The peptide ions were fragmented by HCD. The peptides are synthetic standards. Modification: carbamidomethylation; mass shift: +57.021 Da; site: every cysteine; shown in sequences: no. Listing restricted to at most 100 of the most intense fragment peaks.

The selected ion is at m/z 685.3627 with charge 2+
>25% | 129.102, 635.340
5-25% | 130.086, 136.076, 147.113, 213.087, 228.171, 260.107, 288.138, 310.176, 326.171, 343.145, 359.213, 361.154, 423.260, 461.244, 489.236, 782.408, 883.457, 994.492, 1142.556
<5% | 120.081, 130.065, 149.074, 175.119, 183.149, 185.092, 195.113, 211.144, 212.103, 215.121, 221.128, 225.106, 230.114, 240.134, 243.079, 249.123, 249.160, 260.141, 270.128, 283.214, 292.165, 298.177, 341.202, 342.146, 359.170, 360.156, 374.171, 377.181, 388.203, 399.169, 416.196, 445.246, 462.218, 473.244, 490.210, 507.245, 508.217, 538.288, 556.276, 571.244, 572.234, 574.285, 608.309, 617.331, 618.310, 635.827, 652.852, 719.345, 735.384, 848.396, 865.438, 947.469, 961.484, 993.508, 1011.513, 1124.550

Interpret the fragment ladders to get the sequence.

From precursor m/z 685.3627 and charge 2+, the neutral mass comes to 1368.711 Da.

y-ion series, C-terminus onward, starting at 19.018 (water plus a proton):
y1 147.113: +128.095 = K
y2 310.176: +163.063 = Y
y3 423.260: +113.084 = L/I
y4 538.288: +115.028 = D
y5 635.340: +97.052 = P
y6 782.408: +147.068 = F
y7 883.457: +101.049 = T
y8 1011.513: +128.056 = Q
y9 1142.556: +131.043 = M
Step from the last y ion to MH+: 227.16 = a gap, perhaps K + V

b ions, from the N-terminus, starting at a proton (1.007):
b2 228.171: +227.164 = a gap, perhaps K + V
b3 359.213: +131.042 = M
b? 735.384: +376.171 = a stretch that the mass alone does not identify
b? 947.469: +212.085 = a gap, perhaps D + P
From the final b ion to the whole peptide (MH+ minus water): 404.24 = a stretch that the mass alone does not identify

These singly charged ions give only part of the sequence: [gap 227.164]MQTFPDLYK. I and L are not distinguished.

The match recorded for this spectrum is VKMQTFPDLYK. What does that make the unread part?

- VK: calculated 227.163, observed 227.164
Total: 1368.711 Da calculated, 1368.711 Da from the precursor.

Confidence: almost certain
Peak identities:
120.081: Imm-F
129.102: y1-H2O
130.086: y1-NH3
136.076: Imm-Y
147.113: y1
185.092: internal PD-CO
211.144: b2-NH3
212.103: internal QT-H2O
213.087: internal PD
221.128: internal TF-CO
228.171: b2
230.114: internal QT
249.123: internal TF
260.107: internal MQ
260.141: internal KM
292.165: y2-H2O
310.176: y2
326.171: internal PDL
341.202: b3-H2O
343.145: internal MQT-H2O
359.170: internal QTF-H2O
359.213: b3
360.156: internal FPD
361.154: internal MQT
377.181: internal QTF
388.203: internal KMQ
423.260: y3
489.236: internal PDLY
538.288: y4
617.331: y5-H2O
618.310: y5-NH3
635.340: y5
635.827: y10^2
735.384: b6
782.408: y6
865.438: y7-H2O
883.457: y7
947.469: b8
993.508: y8-H2O
994.492: y8-NH3
1011.513: y8
1124.550: y9-H2O
1142.556: y9